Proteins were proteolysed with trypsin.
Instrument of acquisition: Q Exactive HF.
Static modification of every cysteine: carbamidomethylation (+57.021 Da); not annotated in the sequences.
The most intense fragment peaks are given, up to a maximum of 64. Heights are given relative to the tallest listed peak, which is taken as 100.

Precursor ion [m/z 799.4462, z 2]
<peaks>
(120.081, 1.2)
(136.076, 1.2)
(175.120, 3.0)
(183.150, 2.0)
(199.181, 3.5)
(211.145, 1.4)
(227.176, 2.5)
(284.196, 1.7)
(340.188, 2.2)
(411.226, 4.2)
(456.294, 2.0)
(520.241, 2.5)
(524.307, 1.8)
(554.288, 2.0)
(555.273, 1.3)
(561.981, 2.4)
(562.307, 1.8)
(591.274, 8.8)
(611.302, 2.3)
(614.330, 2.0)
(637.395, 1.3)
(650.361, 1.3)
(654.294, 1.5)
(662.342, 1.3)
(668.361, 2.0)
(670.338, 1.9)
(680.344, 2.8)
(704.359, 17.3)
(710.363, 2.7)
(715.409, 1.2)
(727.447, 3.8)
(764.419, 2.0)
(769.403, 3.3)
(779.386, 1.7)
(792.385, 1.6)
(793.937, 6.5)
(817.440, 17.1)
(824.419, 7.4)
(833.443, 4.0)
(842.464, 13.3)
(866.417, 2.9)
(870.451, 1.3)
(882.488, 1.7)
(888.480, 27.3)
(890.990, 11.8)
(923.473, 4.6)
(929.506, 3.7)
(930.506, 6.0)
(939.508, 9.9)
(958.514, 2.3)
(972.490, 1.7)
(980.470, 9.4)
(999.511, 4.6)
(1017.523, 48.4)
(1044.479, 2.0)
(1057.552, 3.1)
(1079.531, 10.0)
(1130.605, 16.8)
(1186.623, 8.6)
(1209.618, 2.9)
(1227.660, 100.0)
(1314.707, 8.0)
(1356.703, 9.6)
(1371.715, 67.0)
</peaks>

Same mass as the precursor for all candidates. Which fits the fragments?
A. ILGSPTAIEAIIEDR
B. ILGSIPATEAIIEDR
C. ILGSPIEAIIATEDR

The answer is C. Per candidate, the matched b and y ions number 10 for A, 9 for B and 13 for C.

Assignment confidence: secure
Fragment matches:
175.120  y1
183.150  PI-CO internal
199.181  a2
211.145  PI internal
227.176  b2
284.196  b3
340.188  PIE internal
411.226  PIEA internal
520.241  y4
524.307  PIEAI internal
591.274  y5
614.330  y11++
637.395  PIEAII internal
704.359  y6
817.440  y7
888.480  y8
999.511  y9-H2O
1017.523  y9
1130.605  y10
1227.660  y11
1371.715  y13
Probable co-eluting peptide: LHM(+15.99)AAAVNVIGNLVNSCYLAPR/3 at m/z 800.42, with y4 456.294, b6 611.302, b7 710.363, y6 779.386, y7 866.417, b9 923.473, y8 980.470, y9 1079.531